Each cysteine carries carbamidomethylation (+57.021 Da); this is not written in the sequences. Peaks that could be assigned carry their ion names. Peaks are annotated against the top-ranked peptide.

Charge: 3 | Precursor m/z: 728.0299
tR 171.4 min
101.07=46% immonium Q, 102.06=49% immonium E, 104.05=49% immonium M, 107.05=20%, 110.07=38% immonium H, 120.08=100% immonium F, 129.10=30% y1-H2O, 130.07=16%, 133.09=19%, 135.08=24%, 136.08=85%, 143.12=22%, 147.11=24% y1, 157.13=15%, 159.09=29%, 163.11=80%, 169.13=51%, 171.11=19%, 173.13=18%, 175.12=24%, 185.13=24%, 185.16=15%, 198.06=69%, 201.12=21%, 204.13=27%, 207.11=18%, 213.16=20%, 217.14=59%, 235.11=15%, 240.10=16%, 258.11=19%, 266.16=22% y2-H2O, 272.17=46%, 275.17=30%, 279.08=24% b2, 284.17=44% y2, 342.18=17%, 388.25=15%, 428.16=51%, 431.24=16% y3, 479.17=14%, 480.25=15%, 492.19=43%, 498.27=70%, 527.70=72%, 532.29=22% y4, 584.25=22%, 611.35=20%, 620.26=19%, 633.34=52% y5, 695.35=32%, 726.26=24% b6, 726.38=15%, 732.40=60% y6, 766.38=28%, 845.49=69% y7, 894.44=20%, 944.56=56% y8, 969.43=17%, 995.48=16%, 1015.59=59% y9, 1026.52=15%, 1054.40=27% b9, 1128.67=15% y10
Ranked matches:
1) M[Oxidation]MCSSLEQALAVLVTTFHK [70%]
2) MM[Oxidation]CSSLEQALAVLVTTFHK [30%]
Localization is not certain.
Protein match: Protein S100-A2 (S100A2, P29034)
Precursor neutral mass: 2181.068 Da

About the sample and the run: The sample material stems from Homo sapiens. The study compares the proteins secreted by human tracheal/bronchial epithelial cells (hBEC) and small airway epithelial cells (hSAEC), with and without RSV infection. It profiles both culture supernatants and isolated exosomes. A workflow set up in telomerase-immortalized cells was then applied to three independently derived primary cultures. Peptides were produced with trypsin as the protease. Spectra were acquired by HCD fragmentation.